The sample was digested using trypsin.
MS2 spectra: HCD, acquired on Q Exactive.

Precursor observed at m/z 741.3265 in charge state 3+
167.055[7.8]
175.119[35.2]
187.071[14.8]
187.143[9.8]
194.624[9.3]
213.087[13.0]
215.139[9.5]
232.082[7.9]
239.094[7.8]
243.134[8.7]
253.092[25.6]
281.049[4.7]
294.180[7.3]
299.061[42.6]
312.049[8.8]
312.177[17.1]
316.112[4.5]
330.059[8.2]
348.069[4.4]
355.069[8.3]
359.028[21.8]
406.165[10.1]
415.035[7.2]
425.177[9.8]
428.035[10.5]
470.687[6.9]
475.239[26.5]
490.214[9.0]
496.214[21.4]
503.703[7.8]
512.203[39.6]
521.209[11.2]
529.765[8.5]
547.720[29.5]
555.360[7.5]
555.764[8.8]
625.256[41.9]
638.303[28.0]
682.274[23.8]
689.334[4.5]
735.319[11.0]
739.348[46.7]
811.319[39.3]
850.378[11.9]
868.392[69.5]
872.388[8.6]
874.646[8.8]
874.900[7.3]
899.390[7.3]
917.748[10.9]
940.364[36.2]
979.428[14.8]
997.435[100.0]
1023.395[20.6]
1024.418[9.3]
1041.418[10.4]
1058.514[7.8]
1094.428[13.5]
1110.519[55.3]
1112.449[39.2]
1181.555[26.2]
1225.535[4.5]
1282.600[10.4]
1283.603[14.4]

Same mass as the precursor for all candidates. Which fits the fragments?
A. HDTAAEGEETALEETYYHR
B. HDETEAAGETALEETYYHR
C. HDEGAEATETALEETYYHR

A, which is HDTAAEGEETALEETYYHR.

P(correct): 0.99
Labelled peaks: 175.119 [y1], 312.177 [y2], 475.239 [y3], 638.303 [y4], 739.348 [y5], 868.392 [y6], 997.435 [y7], 1110.519 [y8], 555.764 [y8^2+], 1181.555 [y9], 1282.600 [y10], 899.390 [y15^2+], 253.092 [b2], 425.177 [b4], 496.214 [b5], 625.256 [b6], 682.274 [b7], 811.319 [b8], 406.165 [b8^2+], 940.364 [b9], 470.687 [b9^2+], 1041.418 [b10], 521.209 [b10^2+], 1112.449 [b11], 1225.535 [b12], 1024.418 [b18^2+], 850.378 [y6-H2O], 979.428 [y7-H2O], 490.214 [y7-H2O^2+], 1023.395 [b10-H2O], 512.203 [b10-H2O^2+], 1094.428 [b11-H2O], 547.720 [b11-H2O^2+], 735.319 [parent-H2O^3+], 187.071 [EG internal], 215.139 [LE-CO internal], 243.134 [LE internal], 316.112 [EGE internal], 1283.603 [y10 iso1]